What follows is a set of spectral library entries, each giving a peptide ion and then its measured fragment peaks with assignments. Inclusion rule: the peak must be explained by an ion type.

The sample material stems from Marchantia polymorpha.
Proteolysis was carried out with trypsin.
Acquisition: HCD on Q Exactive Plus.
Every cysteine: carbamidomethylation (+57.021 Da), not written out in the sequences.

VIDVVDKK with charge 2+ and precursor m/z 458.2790
129.102 83 "y1-H2O"
130.086 6 "y1-NH3"
147.112 9 "y1"
185.165 100 "a2"
187.107 15 "int DV-CO"
213.159 25 "b2"
215.102 11 "int DV"
229.117 3 "int ID"
244.128 12 "int DK"
257.196 4 "y2-H2O"
275.207 29 "y2"
314.171 4 "int DVV"
328.186 14 "b3"
390.234 13 "y3"
408.743 7 "y7²⁺"
489.304 11 "y4"
588.374 14 "y5"
685.388 4 "y6-H2O"
703.397 83 "y6"
816.481 18 "y7"
P(correct): 99%

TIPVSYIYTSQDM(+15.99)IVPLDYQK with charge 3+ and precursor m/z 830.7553
101.071 6 "Imm-Q"
129.102 4 "y1-H2O"
136.075 6 "Imm-Y"
147.113 6 "y1"
187.144 54 "a2"
197.128 12 "b2-H2O"
215.139 14 "b2"
251.102 7 "int SY"
258.144 3 "y2-NH3"
263.069 5 "int DM(+15.99)"
266.148 3 "int PVS-H2O"
275.171 5 "y2"
284.160 8 "int PVS"
326.171 6 "int PLD"
331.124 3 "int SQD"
360.194 3 "int M(+15.99)IV"
364.188 3 "int SYI"
376.153 3 "int DM(+15.99)I"
382.202 13 "y6²⁺"
431.737 2 "y7²⁺"
432.170 2 "int TSQD"
438.234 8 "y3"
447.223 17 "int PVSY"
478.159 4 "int SQDM(+15.99)"
489.233 3 "int PLDY"
553.260 9 "y4"
560.308 15 "int PVSYI"
617.292 6 "int PLDYQ"
643.349 3 "b6-H2O"
666.343 3 "y5"
723.369 10 "int PVSYIY"
745.387 4 "y6-H2O"
756.426 2 "b7-H2O"
763.397 100 "y6"
862.464 24 "y7"
975.551 7 "y8"
1122.587 3 "y9"
1237.607 5 "y10"
1452.691 2 "y12"
P(correct): 99%